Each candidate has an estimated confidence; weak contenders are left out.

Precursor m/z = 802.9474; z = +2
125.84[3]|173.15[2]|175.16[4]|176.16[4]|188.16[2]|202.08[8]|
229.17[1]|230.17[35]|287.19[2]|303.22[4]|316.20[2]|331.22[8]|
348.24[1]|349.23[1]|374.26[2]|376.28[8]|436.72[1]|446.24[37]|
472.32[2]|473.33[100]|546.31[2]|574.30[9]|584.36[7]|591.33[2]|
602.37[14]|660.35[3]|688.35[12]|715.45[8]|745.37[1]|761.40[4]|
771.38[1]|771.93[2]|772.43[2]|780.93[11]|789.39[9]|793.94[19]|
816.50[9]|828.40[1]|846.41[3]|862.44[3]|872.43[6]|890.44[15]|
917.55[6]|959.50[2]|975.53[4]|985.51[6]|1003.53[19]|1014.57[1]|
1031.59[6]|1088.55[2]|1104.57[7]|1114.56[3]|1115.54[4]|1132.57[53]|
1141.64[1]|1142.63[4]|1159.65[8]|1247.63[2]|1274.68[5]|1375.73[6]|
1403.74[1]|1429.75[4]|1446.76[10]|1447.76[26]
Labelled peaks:
cleaved tag: 230.17
a1: 303.22
b1: 331.22
y1: 376.28
b2: 446.24
y2: 473.33
a3: 546.31
b3: 574.30
y3-18: 584.36
y3: 602.37
a4: 660.35
b4: 688.35
y4: 715.45
a5: 761.40
b5-18: 771.38
b5: 789.39
precursor-18^2+: 793.94
y5: 816.50
a6: 862.44
b6-18: 872.43
b6: 890.44
y6: 917.55
a7: 975.53
b7-18: 985.51
b7: 1003.53
y7-17: 1014.57
y7: 1031.59
a8: 1104.57
b8-18: 1114.56
b8-17: 1115.54
b8: 1132.57
y8-18: 1141.64
y8-17: 1142.63
y8: 1159.65
y9: 1274.68
Leading candidate: [TMT6plex]-TDQNTTLEPK[TMT6plex]
Estimated confidence: secure
Runners-up: none found
Calculated monoisotopic mass: 1603.8823 Da | Explained intensity: 80% | Source protein: Uncharacterized protein (EU348_05190, A0A411DJR9) | Precursor neutral mass: 1603.880 Da | Residues the ladder does not order: none

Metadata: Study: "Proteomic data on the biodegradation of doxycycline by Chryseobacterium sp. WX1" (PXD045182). Biological source: Chryseobacterium sp. P567. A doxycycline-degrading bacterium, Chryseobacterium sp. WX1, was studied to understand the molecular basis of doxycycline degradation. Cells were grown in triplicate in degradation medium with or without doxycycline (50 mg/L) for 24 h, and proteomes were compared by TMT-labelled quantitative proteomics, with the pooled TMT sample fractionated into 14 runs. The protein sample was treated with trypsin for digestion. Spectra from Orbitrap Exploris 480, fragmentation method HCD.